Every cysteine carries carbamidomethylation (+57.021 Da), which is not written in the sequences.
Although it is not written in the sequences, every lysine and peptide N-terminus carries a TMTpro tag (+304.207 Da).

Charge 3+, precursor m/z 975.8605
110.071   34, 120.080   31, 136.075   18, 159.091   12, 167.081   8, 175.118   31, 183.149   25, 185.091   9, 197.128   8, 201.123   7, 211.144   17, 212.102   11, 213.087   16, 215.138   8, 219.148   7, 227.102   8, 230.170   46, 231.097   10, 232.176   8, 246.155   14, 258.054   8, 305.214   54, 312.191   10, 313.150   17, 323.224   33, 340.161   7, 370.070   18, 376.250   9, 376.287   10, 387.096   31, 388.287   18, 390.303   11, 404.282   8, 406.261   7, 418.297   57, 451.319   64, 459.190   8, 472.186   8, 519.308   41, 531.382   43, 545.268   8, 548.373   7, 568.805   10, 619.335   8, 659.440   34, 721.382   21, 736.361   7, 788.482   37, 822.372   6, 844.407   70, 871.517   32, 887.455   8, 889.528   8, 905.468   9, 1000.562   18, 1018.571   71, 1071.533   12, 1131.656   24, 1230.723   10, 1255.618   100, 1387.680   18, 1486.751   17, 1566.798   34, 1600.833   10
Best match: LLQETELVEPLTPSGAVPNQAQMR
Probability: 99%
Modifications: only the fixed ones | Elemental formula: C121[13C]7H214N32[15N]2O41S | Theoretical neutral mass: 2924.5602 Da | Mass error: -0.2 ppm | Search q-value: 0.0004 | Protein's organism: Mus musculus | Measured neutral mass: 2924.560 Da | Order not shown by the fragments: P10-T12, P13-S14, G15-V17, P18-M23
Assignments: 175.12 [y1], 844.41 [y7], 1071.53 [y10], 1255.62 [y12], 1566.80 [y15], 418.30 [b1], 531.38 [b2], 659.44 [b3], 788.48 [b4], 889.53 [b5], 1018.57 [b6], 1131.66 [b7], 1230.72 [b8], 871.52 [b5-H2O], 1000.56 [b6-H2O], 390.30 [a1], 167.08 [internal PS-H2O], 183.15 [internal PL-CO], 185.09 [internal PS], 197.13 [internal VP], 211.14 [internal PL], 212.10 [internal PN], 213.09 [internal ET-H2O], 215.14 [internal LT], 227.10 [internal EP], 231.10 [internal ET], 312.19 [internal PLT], 313.15 [internal PSGA], 340.16 [internal PNQ], 305.21 [intact tag]

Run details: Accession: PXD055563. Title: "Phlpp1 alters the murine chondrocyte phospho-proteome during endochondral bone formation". Organism: Mus musculus. Conditions of this sample: material: chondrocytes; extract: total protein (unenriched); fraction: 01. The protein sample was treated with trypsin for digestion. Instrument = Orbitrap Fusion Lumos.